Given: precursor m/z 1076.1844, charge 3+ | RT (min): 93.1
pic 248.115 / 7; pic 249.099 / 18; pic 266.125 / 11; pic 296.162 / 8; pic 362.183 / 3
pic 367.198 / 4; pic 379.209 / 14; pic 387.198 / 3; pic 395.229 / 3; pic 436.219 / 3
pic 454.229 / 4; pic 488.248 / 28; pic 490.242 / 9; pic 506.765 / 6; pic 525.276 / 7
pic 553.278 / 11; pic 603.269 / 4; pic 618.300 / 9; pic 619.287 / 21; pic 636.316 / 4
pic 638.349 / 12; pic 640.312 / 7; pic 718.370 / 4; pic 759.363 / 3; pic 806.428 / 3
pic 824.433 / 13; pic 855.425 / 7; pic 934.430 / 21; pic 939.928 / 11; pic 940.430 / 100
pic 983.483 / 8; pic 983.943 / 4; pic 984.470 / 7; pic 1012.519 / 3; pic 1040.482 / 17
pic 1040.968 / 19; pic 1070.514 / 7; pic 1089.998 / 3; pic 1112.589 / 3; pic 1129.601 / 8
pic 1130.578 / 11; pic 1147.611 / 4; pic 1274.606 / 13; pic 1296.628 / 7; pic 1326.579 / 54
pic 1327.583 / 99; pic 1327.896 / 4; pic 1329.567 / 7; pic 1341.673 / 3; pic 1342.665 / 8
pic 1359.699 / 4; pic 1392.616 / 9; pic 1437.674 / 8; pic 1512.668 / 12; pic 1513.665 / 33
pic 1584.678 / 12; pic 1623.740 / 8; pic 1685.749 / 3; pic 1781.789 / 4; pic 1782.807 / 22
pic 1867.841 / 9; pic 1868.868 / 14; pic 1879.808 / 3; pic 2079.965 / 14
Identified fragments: 718.370 y6, 855.425 y7 +H, 983.483 y9 +GA, 1274.606 y12 +GSF, 1437.674 y13 +Y, 1623.740 y15 +GE, 1867.841 y17 +PF, 934.430 y17^2, 2079.965 y19 +PD, 1040.482 y19^2, 1089.998 y20^2 +V, 266.125 b2 +QH, 379.209 b3 +L, 636.316 b5 +QE, 1147.611 b10, 1359.699 b12 +PD, 248.115 b2-18, 249.099 b2-17, 362.183 b3-17, 490.242 b4-17, 618.300 b5-18, 619.287 b5-17, 1129.601 b10-18, 1130.578 b10-17, 1341.673 b12-18, 1342.665 b12-17, 1070.514 prec-17^3
Proposed peptides: {"QHLQEPLTTVPDPFGEYGSFGAHNNAMLR": 0.90}
PTMs: none
Mass error: +0.4 ppm
Backbone bonds with an ion: 12 of 28
Organism: Paracoccus denitrificans
Precursor neutral mass: 3225.531 Da

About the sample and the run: Organism: Paracoccus denitrificans PD1222. Experimental condition: strain: PD1222; material: cells; time: mid-exponential phase; extract: SDS lysate, tryptic peptides (SP3). Proteins were subjected to digestion with trypsin. The instrument used was Q Exactive.